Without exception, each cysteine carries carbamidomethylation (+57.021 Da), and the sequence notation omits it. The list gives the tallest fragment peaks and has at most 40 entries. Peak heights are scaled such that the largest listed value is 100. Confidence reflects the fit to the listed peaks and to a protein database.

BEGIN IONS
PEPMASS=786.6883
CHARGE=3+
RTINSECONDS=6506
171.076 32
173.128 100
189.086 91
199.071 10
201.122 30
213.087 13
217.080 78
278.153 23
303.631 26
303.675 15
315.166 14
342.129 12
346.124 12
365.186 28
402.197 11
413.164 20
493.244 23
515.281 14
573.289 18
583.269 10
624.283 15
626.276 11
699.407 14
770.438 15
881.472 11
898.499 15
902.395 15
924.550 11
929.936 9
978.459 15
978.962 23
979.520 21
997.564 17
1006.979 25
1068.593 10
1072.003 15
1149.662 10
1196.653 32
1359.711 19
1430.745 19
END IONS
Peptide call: SEEGPGWTILRDDFMMGASMK (confidence 90%)
Modifications: none
Calculated monoisotopic mass: 2357.0490 Da
Share of listed intensity explained: 43%
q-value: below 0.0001
Source protein: RRP15-like protein (RRP15, Q9Y3B9)
Species: Homo sapiens
Order not fixed by the main ion series: S1-E2, G6-D13, F14-M15, G17-A18, M20-K21
Fragment annotation: 189.086 -> a2, 217.080 -> b2, 365.186 -> y3, 1006.979 -> y18^2+, 978.962 -> y17^2+ isotope, 493.244 -> y5, 278.153 -> y2, 413.164 -> int. EEGP, 902.395 -> y8, 978.459 -> y17^2+, 624.283 -> y6, 346.124 -> b3, 199.071 -> b2-H2O, 929.936 -> y16^2+

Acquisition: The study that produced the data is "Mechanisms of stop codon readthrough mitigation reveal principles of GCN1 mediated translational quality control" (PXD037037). The study's record names Caenorhabditis elegans and Homo sapiens. For digestion, trypsin was used. For these measurements the instrument was Q Exactive HF and fragmentation was done by HCD.